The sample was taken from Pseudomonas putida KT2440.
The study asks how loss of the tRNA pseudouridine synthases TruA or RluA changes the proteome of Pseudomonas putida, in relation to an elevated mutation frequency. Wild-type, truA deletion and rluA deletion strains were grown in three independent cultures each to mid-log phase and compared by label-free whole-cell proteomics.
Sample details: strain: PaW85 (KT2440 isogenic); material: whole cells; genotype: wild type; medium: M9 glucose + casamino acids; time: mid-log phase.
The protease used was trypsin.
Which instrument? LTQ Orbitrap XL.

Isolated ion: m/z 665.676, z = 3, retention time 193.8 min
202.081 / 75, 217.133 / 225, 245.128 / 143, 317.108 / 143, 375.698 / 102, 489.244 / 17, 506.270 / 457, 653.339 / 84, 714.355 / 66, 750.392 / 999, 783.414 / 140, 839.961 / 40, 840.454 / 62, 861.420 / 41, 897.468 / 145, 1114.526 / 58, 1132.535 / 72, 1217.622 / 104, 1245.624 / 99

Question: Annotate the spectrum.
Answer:
- y4, 506.270
- y5 +F, 653.339
- y6 +P, 750.392
- y6++, 375.698
- y13++, 783.414
- y14++ +I, 839.961
- y15++ +D, 897.468
- b2 +SN, 202.081
- b3 +D, 317.108
- b6 +IQR, 714.355
- b7 +F, 861.420
- b10 +PSS, 1132.535
- b11 +L, 1245.624
- y4-NH3, 489.244
- b10-H2O, 1114.526
- a11, 1217.622
- int. FP-CO, 217.133
- int. FP, 245.128

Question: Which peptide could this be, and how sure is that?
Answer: SNDIQRFPSSLPFPFSR
Confidence: 0.99

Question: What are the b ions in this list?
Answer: b2, b3, b6, b7, b10 and b11.

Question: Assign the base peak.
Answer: Peak m/z 750.392 -> y6: the last 6 residues (PFPFSR), charge 1+.